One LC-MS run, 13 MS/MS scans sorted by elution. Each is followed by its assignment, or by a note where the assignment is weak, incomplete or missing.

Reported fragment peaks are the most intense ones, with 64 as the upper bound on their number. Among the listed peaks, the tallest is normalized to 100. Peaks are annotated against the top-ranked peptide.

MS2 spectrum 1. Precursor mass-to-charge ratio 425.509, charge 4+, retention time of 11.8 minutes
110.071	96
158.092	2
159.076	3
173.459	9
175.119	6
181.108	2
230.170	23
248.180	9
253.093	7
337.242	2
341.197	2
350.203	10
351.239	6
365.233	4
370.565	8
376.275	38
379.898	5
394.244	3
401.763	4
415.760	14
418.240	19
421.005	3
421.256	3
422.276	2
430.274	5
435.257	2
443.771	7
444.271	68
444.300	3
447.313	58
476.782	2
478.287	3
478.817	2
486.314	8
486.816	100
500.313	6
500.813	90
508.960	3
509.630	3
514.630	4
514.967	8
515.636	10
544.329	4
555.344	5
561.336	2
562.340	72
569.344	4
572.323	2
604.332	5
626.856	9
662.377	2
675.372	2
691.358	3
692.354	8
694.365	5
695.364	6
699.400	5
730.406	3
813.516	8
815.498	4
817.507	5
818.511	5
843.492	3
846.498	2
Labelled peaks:
- 110.07: immonium H
- 500.81: b5 2+
- 562.34: y3
- 444.27: b4 2+
- 447.31: y2
- 376.28: y1
- 230.17: tag ion
- 418.24: b7 3+
- 415.76: b3 2+
- 350.20: y4 2+
- 626.86: b7 2+
- 253.09: HN[Deamidated] internal
- 351.24: b2 2+
- 699.40: y4
- 379.90: b6 3+
- 544.33: y3-H2O
- 569.34: b6 2+
- 421.01: precursor-H2O 4+
- 421.26: precursor-NH3 4+
- 435.26: y6 2+
- 662.38: b8 2+
Peptide matches:
  [TMT6plex]-NK[TMT6plex]EGLHN[Deamidated]AK[TMT6plex] - 0.99
Modified residues: a TMT 6/10/11-plex tag on the N-terminus, a TMT 6/10/11-plex tag on K2, deamidation on N7 and a TMT 6/10/11-plex tag on K9
Molecular formula: C66[13C]12H130N17[15N]3O21
Calculated mass: 1698.0033 Da
Explained intensity: 65%
From protein: Hexokinase-1 (HK1, P19367)
Position in protein: 345-353

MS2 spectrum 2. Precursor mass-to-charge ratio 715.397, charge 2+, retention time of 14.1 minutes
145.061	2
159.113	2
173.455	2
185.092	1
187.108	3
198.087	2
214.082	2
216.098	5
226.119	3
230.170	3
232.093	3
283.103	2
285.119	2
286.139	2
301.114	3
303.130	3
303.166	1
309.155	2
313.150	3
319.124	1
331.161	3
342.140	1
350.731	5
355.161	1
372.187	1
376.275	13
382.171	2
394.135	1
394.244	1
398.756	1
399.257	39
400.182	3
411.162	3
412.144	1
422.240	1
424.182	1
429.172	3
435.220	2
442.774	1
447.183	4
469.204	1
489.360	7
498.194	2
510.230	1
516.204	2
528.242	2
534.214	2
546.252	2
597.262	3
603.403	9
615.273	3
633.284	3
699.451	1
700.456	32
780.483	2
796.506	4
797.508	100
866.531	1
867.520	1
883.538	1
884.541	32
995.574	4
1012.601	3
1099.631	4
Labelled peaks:
- 797.51: y5
- 700.46: y4
- 884.54: y6
- 376.28: y1
- 603.40: y3
- 489.36: y2
- 216.10: SQ internal
- 995.57: y7-NH3
- 1099.63: y8
- 633.28: b7
- 187.11: b2
- 400.18: b5-H2O
- 1012.60: y7
- 230.17: tag ion
- 303.13: SSQ internal
- 313.15: b4-H2O
- 331.16: b4
- 232.09: SGS internal
- 615.27: b7-H2O
- 226.12: b3-H2O
- 780.48: y5-NH3
- 285.12: SSQ-H2O internal
- 198.09: SQ-H2O internal
- 214.08: SGS-H2O internal
- 546.25: b6
- 528.24: b6-H2O
- 309.16: PPN internal
- 145.06: SG internal
- 159.11: a2
- 867.52: y6-NH3
- 422.24: PPNL internal
- 866.53: y6-H2O
- 319.12: SGSS internal
- 185.09: SP internal
- 442.77: y6 2+
- 303.17: a4
Peptide matches:
  VSGSSQSPPNLK[TMT6plex] - 0.99
Modified residues: a TMT 6/10/11-plex tag on K12
Molecular formula: C58[13C]4H105N16[15N]O21
Calculated mass: 1428.7775 Da
Explained intensity: 74%
From protein: A-kinase anchor protein 3 (AKAP3, O75969)
Position in protein: 202-213

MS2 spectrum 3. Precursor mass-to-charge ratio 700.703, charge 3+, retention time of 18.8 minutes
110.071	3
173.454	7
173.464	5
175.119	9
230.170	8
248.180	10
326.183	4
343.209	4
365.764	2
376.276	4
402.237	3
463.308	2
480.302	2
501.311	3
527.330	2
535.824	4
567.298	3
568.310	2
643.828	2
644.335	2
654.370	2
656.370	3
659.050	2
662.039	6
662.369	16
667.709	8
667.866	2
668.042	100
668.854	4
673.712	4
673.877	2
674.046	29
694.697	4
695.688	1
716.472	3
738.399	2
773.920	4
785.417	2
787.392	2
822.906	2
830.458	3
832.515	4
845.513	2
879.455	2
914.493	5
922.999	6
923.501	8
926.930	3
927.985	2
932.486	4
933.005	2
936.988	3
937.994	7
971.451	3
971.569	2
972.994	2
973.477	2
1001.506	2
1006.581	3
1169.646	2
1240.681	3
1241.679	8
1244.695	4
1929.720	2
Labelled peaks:
- 668.04: precursor-H3PO4 3+
- 175.12: y1
- 230.17: tag ion
- 932.49: y8
- 773.92: b9-H3PO4 2+
- 694.70: precursor-H2O 3+
- 535.82: b5-H3PO4 2+
- 343.21: y3
- 326.18: y3-NH3
- 716.47: b2
- 656.37: y6
- 830.46: b10-H3PO4 2+
- 501.31: b4 2+
- 822.91: b9 2+
- 644.34: y11-H3PO4 2+ isotope
- 527.33: y5
- 1001.51: y9-H3PO4
- 673.88: b7-H3PO4 2+
- 879.46: b10 2+
- 643.83: y11-H3PO4 2+
- 787.39: b8 2+
- 738.40: b8-H3PO4 2+
- 845.51: b3
- 785.42: y7
Peptide matches:
  [TMT6plex]-K[TMT6plex]EERS[Phospho]FEEAIPAR - 0.99
Modified residues: a TMT 6/10/11-plex tag on the N-terminus, a TMT 6/10/11-plex tag on K1 and phosphorylation on S5
Molecular formula: C83[13C]8H149N22[15N]2O30P
Calculated mass: 2099.0818 Da
Explained intensity: 49%
From protein: Dynein axonemal heavy chain 8 (DNAH8, Q96JB1)
Position in protein: 955-967

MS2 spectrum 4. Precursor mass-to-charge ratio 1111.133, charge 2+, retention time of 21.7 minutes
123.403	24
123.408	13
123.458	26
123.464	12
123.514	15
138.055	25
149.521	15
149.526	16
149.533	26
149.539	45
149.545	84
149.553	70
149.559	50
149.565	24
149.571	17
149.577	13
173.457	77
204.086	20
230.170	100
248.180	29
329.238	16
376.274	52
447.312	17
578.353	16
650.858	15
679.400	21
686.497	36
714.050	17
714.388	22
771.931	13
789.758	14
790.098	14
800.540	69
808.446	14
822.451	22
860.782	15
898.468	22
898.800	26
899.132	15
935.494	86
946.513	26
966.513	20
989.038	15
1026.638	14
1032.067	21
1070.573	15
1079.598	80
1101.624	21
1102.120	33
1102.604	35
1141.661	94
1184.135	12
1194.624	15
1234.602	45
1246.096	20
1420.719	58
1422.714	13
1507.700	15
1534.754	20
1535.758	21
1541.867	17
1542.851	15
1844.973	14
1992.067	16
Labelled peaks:
- 230.17: tag ion
- 1141.66: b6
- 1079.60: y8
- 800.54: b3
- 1420.72: y11
- 376.27: y1
- 686.50: b2
- 1102.12: precursor-NH3 2+
- 946.51: y13 2+
- 1101.62: precursor-H2O 2+
- 679.40: y4
- 1535.76: y12 isotope
- 1534.75: y12
- 966.51: y7
- 1541.87: b10
- 447.31: y2
- 329.24: b1
- 578.35: y3
- 1194.62: y9
- 1026.64: b5
- 808.45: y5
- 1844.97: b13
Peptide matches:
  [TMT6plex]-VK[TMT6plex]NPEDLSAETMAK[TMT6plex] with an M+1 precursor - 0.99
Modified residues: a TMT 6/10/11-plex tag on the N-terminus, a TMT 6/10/11-plex tag on K2 and a TMT 6/10/11-plex tag on K14
Molecular formula: C88[13C]12H169N20[15N]3O30S
Calculated mass: 2219.2440 Da
Explained intensity: 41%
From protein: Protein phosphatase methylesterase 1 (PPME1, Q9Y570)
Position in protein: 120-133

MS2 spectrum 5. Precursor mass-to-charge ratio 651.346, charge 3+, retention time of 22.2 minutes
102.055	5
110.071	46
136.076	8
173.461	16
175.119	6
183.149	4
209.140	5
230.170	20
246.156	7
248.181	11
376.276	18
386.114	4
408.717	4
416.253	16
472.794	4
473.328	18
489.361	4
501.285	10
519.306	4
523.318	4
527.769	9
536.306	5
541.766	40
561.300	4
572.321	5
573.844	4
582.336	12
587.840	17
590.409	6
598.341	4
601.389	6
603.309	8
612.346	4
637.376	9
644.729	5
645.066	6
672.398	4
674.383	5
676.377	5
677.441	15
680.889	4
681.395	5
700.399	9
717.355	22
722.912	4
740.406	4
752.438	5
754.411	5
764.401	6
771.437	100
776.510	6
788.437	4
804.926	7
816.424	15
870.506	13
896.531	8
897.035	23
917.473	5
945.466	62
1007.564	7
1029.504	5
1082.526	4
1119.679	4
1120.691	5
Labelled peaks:
- 771.44: y7
- 945.47: b6
- 110.07: immonium H
- 541.77: b7 2+
- 717.36: b4
- 230.17: tag ion
- 816.42: b5
- 870.51: y8
- 603.31: b3
- 1007.56: y9
- 246.16: y2
- 917.47: a6
- 754.41: y7-NH3
- 102.06: immonium E
- 674.38: y6
- 1082.53: b7
- 561.30: y5
Peptide matches:
  [TMT6plex]-NMQNVEHVPLSLDRA - 0.99
Modified residues: a TMT 6/10/11-plex tag on the N-terminus
Molecular formula: C80[13C]4H139N24[15N]O26S
Calculated mass: 1951.0148 Da
Explained intensity: 51%
From protein: Proteasome subunit beta type-1 (PSMB1, P20618)
Position in protein: 185-199

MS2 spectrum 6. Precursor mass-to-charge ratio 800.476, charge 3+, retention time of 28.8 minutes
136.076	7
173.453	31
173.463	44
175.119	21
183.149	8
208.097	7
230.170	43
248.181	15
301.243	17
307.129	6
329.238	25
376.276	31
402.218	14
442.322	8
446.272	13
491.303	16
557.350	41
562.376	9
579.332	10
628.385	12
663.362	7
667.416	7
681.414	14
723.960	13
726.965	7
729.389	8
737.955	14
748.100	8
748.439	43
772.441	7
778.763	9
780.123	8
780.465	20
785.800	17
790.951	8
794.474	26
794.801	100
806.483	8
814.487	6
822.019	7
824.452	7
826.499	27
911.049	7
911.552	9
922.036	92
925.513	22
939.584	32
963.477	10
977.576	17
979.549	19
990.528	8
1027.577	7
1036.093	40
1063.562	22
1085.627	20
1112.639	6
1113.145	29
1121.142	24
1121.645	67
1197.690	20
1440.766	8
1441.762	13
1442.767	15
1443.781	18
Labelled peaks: no assignments
Peptide matches: no reliable match

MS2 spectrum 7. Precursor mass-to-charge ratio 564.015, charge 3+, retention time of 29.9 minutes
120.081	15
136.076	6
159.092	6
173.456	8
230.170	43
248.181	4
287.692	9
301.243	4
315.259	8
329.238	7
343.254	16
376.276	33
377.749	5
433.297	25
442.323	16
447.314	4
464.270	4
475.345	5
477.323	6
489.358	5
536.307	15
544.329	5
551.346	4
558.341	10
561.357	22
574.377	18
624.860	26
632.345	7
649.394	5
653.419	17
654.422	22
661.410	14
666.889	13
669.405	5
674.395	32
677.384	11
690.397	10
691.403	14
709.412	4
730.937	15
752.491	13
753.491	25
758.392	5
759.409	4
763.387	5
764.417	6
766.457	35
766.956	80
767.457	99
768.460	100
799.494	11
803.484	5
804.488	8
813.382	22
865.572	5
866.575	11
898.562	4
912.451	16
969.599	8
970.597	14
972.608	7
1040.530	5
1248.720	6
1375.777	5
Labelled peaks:
- 230.17: tag ion
- 376.28: y1
- 674.40: y10 2+
- 624.86: y9 2+
- 433.30: y2
- 561.36: y3
- 653.42: b4
- 442.32: b2
- 343.25: b1
- 752.49: b5
- 558.34: precursor-NH3 3+
- 315.26: a1
- 1248.72: y9
- 544.33: y3-NH3
- 865.57: b6
Peptide matches:
  [TMT6plex]-IVPNVLLEQGK[TMT6plex] and a sodium ion in place of a proton (+21.982 Da), position not fixed by the fragments - 0.90
From protein: Citrate synthase, mitochondrial (CS, O75390)
Position in protein: 383-393

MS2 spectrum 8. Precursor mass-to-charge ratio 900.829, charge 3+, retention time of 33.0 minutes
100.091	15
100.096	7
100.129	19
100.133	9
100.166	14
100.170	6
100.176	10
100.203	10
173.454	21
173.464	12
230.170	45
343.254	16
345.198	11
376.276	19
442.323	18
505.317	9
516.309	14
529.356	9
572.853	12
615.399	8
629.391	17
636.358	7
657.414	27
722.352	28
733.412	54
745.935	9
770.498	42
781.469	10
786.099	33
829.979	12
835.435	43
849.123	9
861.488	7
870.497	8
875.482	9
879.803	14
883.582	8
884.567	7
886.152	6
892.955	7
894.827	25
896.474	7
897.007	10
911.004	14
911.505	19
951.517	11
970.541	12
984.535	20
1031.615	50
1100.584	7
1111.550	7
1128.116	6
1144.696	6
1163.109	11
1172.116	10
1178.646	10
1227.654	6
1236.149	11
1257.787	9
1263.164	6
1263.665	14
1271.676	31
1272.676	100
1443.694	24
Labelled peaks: no assignments
Peptide matches: not identified

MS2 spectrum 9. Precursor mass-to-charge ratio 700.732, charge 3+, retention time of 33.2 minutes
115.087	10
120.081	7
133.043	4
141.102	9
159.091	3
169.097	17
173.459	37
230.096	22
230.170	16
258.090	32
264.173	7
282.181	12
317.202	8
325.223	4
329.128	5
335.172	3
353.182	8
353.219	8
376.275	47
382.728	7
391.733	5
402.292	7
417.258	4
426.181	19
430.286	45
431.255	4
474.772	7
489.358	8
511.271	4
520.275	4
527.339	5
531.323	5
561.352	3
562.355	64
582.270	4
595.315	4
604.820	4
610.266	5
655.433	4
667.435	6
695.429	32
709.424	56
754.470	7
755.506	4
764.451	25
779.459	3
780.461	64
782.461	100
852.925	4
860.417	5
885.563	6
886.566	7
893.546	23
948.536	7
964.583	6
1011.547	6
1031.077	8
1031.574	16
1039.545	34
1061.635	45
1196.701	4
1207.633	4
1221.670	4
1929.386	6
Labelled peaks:
- 782.46: b6
- 780.46: y4
- 562.36: y2
- 709.42: y3
- 376.28: y1
- 430.29: b2
- 1061.64: y7
- 1039.55: b8
- 258.09: PC[Carbamidomethyl] internal
- 695.43: b5
- 764.45: b6-H2O
- 893.55: y5
- 230.10: PC[Carbamidomethyl]-CO internal
- 426.18: PC[Carbamidomethyl]PA internal
- 169.10: PA internal
- 230.17: tag ion
- 282.18: PAL internal
- 141.10: PA-CO internal
- 353.22: PALA internal
- 317.20: b1
- 353.18: PPAS internal
- 402.29: a2
- 120.08: immonium F
- 754.47: a6
- 1011.55: a8
- 964.58: y6
- 667.44: a5
- 610.27: PPASPC[Carbamidomethyl] internal
- 527.34: b3
- 329.13: C[Carbamidomethyl]PA internal
- 531.32: y7 2+
- 133.04: immonium C(cam)
- 1207.63: b10
- 1221.67: y8
- 159.09: immonium W
Peptide matches:
  [TMT6plex]-SLPPASPC[Carbamidomethyl]PALAFWK[TMT6plex] - 0.99
Modified residues: a TMT 6/10/11-plex tag on the N-terminus, carbamidomethylation on C8 and a TMT 6/10/11-plex tag on K15
Molecular formula: C94[13C]8H156N20[15N]2O23S
Calculated mass: 2099.1643 Da
Explained intensity: 80%
From protein: Protein MENT (MENT, Q9BUN1)
Position in protein: 299-313

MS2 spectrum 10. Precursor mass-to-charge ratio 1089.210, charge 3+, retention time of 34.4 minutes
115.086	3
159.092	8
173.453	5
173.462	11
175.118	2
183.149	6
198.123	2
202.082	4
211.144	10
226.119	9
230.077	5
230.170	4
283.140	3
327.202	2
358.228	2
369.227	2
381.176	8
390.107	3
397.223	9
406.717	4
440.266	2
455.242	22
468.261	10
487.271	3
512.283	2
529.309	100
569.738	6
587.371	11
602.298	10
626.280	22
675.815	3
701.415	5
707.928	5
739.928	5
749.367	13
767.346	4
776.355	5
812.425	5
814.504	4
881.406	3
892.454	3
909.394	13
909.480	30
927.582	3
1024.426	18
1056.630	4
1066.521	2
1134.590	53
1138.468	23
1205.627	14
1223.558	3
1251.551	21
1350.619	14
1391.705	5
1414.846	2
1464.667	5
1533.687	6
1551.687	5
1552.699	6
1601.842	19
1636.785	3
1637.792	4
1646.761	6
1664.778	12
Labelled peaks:
- 529.31: y5
- 1134.59: y11
- 909.48: y9
- 1138.47: b7
- 455.24: y9 2+
- 1251.55: b8
- 1601.84: y15
- 1024.43: b6
- 1350.62: b9
- 1205.63: y12
- 749.37: b4
- 909.39: b5
- 1664.78: b12
- 468.26: PLWA internal
- 602.30: b3
- 211.14: LP internal
- 397.22: PLW internal
- 226.12: PQ internal
- 159.09: immonium W
- 381.18: PPAD internal
- 183.15: LP-CO internal
- 1552.70: b11 isotope
- 1646.76: b12-H2O
- 1533.69: b11-H2O
- 1551.69: b11
- 1464.67: b10
- 230.08: N[Deamidated]N internal
- 1391.71: y13
- 812.43: y8
- 202.08: NS internal
- 406.72: y8 2+
- 1637.79: a12 isotope
- 230.17: tag ion
- 1636.79: a12
- 390.11: C[Carbamidomethyl]N[Deamidated]N internal
- 487.27: b2
- 1223.56: a8
- 881.41: a5
- 892.45: y9-NH3
- 358.23: b1
- 327.20: NLV internal
- 512.28: y5-NH3
- 198.12: PQ-CO internal
- 175.12: y1
Peptide matches:
  [TMT6plex]-QEDFC[Carbamidomethyl]N[Deamidated]NLVNSLPLWAPQPPADPGSLR - 0.95
Modified residues: a TMT 6/10/11-plex tag on the N-terminus, carbamidomethylation on C5 and deamidation on N6
Molecular formula: C142[13C]4H222N37[15N]O45S
Calculated mass: 3264.6077 Da
Explained intensity: 82%
From protein: CD177 antigen (CD177, Q8N6Q3)
Position in protein: 106-132

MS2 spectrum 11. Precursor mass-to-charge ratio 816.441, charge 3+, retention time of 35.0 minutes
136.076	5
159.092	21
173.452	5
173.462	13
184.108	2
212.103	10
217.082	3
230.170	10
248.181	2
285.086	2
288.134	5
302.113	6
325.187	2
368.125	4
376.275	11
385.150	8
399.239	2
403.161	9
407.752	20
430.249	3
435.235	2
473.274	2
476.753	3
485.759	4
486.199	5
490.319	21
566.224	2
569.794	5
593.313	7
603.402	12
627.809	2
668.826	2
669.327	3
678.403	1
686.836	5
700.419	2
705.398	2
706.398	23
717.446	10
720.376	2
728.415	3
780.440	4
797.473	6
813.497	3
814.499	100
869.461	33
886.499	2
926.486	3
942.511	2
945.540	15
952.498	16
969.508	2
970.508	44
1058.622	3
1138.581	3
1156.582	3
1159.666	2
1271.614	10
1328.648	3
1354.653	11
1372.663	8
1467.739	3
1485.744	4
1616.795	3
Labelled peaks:
- 814.50: y5
- 970.51: b6
- 869.46: b5
- 706.40: b4
- 159.09: immonium W
- 490.32: y2
- 407.75: y5 2+
- 952.50: b6-H2O
- 603.40: y3
- 1354.65: b9-H2O
- 376.28: y1
- 717.45: y4
- 212.10: PN internal
- 1271.61: b8
- 230.17: tag ion
- 403.16: TWD internal
- 385.15: TWD-H2O internal
- 1372.66: b9
- 593.31: b3
- 302.11: WD internal
- 797.47: y5-NH3
- 288.13: TW internal
- 136.08: immonium Y
- 1485.74: b10
- 1156.58: b7
- 430.25: b2
- 1138.58: b7-H2O
- 217.08: DT internal
- 1467.74: b10-H2O
- 399.24: y5-NH3 2+
- 942.51: a6
- 566.22: YTWD internal
- 325.19: PNI internal
- 700.42: y4-NH3
- 184.11: PN-CO internal
- 678.40: a4
Peptide matches:
  [TMT6plex]-AEYLYTWDTLM[Oxidation]PNINK[TMT6plex] with an M+1 precursor - 0.90
Modified residues: a TMT 6/10/11-plex tag on the N-terminus, oxidation on M11 and a TMT 6/10/11-plex tag on K16
Molecular formula: C107[13C]8H174N22[15N]2O32S
Calculated mass: 2445.2656 Da
Explained intensity: 81%
From protein: Ectonucleotide pyrophosphatase/phosphodiesterase family member 3 (ENPP3, O14638)
Position in protein: 171-186

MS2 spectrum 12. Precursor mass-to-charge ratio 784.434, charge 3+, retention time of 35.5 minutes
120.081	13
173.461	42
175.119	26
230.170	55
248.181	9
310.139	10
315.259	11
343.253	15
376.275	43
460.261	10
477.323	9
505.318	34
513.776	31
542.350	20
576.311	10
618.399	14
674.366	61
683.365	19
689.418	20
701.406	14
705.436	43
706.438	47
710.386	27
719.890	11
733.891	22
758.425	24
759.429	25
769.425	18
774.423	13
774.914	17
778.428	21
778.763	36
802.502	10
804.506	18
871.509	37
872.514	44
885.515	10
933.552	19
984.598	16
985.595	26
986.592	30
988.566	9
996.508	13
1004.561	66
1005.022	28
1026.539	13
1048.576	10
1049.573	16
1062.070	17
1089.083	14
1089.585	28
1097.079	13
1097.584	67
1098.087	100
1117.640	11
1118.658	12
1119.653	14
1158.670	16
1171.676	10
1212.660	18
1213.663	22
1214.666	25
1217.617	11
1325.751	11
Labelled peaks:
- 1097.58: y10-H2O
- 230.17: tag ion
- 872.51: b6-NH3
- 778.76: precursor-NH3 3+
- 1005.02: y18 2+
- 175.12: y1
- 1214.67: y11 2nd isotope
- 1213.66: y11 isotope
- 778.43: precursor-H2O 3+
- 689.42: b4
- 542.35: b3
- 769.43: y7-NH3
- 1212.66: y11
- 343.25: b1
- 996.51: y18-NH3 2+
- 120.08: immonium F
- 1026.54: b7
- 1325.75: y12
- 315.26: a1
- 802.50: b5
- 576.31: y5
- 885.52: y8
Peptide matches:
  [TMT6plex]-IAQFLSDIPETVPLSTVNR and a sodium ion in place of a proton (+21.982 Da), position not fixed by the fragments - 0.90
From protein: 3-ketoacyl-CoA thiolase, peroxisomal (ACAA1, P09110)
Position in protein: 103-121

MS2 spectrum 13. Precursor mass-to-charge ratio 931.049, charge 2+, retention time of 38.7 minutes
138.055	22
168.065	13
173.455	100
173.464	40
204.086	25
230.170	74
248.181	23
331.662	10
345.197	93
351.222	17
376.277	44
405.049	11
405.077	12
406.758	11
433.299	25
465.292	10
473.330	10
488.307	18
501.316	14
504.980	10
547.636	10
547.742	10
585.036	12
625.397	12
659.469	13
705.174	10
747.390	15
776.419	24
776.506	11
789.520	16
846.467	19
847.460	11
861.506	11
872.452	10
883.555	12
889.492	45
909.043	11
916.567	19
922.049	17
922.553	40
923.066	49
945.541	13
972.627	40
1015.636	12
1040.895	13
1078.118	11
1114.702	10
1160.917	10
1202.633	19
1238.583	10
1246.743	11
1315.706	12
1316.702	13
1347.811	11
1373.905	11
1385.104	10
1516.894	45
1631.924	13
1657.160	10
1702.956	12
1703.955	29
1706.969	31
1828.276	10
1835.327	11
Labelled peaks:
- 345.20: b1
- 230.17: tag ion
- 1516.89: y12
- 376.28: y1
- 433.30: y2
- 1202.63: b9
- 916.57: y6
- 846.47: b6
- 922.05: precursor-H2O 2+
- 747.39: b5
- 659.47: y4
- 945.54: b7
- 1316.70: b10 isotope
- 1015.64: y7
- 1315.71: b10
- 1114.70: y8
Peptide matches:
  [TMT6plex]-N[Deamidated]GLTMVVQELLGK[TMT6plex] - 0.99
Modified residues: a TMT 6/10/11-plex tag on the N-terminus, deamidation on N1 and a TMT 6/10/11-plex tag on K13
Molecular formula: C77[13C]8H147N17[15N]2O24S
Calculated mass: 1860.0796 Da
Explained intensity: 33%
From protein: Serine/threonine-protein phosphatase 6 regulatory ankyrin repeat subunit A (ANKRD28, O15084)
Position in protein: 936-948

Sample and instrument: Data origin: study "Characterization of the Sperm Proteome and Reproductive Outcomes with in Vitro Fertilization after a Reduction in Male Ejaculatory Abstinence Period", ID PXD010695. The sample originates from Homo sapiens. Recorded for this sample: material: sperm from semen; clinical group: normal. The enzyme used for digestion was trypsin. Measured on Orbitrap Fusion (HCD).